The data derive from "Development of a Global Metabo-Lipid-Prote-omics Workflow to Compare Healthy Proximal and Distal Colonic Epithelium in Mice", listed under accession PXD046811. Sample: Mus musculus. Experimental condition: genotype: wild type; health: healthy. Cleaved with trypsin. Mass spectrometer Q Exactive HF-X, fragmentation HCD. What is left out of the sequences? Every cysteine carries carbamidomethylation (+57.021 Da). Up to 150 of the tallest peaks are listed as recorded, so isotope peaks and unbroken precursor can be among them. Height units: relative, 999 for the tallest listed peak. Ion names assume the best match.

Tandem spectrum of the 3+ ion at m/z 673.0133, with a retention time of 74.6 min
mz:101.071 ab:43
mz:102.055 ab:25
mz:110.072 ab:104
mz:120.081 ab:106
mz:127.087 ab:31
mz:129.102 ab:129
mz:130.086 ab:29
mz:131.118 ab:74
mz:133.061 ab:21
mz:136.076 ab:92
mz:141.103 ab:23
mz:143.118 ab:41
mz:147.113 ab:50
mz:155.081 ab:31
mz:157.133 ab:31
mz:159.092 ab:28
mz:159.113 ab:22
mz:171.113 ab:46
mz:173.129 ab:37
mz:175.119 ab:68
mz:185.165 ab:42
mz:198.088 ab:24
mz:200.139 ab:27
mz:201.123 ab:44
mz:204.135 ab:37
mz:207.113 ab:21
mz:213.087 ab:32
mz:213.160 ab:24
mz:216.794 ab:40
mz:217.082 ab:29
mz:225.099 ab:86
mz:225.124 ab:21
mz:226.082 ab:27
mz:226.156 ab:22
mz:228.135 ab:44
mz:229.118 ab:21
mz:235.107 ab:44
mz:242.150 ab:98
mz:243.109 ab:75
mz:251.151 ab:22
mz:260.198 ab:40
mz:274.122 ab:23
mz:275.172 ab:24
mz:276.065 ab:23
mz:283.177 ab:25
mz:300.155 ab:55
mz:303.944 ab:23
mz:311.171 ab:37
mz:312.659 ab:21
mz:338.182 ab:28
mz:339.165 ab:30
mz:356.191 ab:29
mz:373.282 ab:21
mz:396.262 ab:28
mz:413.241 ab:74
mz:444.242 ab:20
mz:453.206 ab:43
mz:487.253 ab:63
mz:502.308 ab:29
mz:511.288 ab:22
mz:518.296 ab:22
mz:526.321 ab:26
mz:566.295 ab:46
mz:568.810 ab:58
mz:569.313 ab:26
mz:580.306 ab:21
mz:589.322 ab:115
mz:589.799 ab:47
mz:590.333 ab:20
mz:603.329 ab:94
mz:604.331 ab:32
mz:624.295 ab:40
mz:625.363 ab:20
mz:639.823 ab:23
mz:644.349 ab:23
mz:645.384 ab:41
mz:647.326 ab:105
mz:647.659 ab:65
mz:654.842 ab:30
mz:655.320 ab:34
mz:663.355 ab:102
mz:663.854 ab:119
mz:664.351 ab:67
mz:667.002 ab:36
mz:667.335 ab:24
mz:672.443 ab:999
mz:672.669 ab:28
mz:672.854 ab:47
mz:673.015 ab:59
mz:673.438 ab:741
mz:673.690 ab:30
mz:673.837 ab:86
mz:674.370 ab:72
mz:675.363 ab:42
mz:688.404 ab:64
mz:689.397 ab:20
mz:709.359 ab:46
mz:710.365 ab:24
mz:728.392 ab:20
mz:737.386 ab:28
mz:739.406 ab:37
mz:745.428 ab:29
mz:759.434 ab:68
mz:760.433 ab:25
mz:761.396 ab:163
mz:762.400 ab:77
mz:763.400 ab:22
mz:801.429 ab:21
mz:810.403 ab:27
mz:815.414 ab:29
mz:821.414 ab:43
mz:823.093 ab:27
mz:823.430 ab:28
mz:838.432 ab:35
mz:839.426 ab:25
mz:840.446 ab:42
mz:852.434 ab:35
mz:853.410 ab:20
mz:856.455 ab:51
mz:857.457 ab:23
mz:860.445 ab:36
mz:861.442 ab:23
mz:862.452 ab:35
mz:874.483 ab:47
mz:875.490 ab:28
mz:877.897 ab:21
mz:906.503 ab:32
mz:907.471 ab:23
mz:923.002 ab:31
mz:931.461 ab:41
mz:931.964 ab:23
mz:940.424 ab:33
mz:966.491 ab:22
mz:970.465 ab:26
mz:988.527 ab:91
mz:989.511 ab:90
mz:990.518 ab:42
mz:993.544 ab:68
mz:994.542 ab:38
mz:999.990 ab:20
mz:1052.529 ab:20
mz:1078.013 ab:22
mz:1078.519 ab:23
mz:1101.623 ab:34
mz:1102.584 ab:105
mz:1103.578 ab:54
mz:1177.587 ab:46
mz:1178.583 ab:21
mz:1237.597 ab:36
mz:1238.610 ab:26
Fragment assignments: [(147.113, "y1 +K"), (204.135, "y2 +G"), (487.253, "y5 +GPE"), (312.659, "y6++ +H"), (852.434, "y8 +DI"), (1177.587, "y11 +PDI"), (639.823, "y12++ +T"), (155.081, "b2 +GP"), (283.177, "b3 +K"), (396.262, "b4 +L"), (511.288, "b5 +D"), (739.406, "b7 +ID"), (840.446, "b8 +T"), (1052.529, "b10 +PD"), (129.102, "y1-H2O"), (130.086, "y1-NH3"), (127.087, "a2"), (673.015, "prec+++"), (102.055, "imm(E)"), (110.072, "imm(H)"), (1178.583, "y11 isotope")]
Assignment: GPKLDIDTPDIDIHGPEGK - high
Monoisotopic mass: 2016.0164 Da; Matched intensity: 11%; Bonds covered: 12 of 18; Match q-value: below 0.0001
Likely co-fragmented peptide: QNINLSAPIMSR [z=2] - y1 175.119, b2 243.109, b3 356.191, y5 603.329, y6 674.370, y7 761.396, y8 874.483, y9 988.527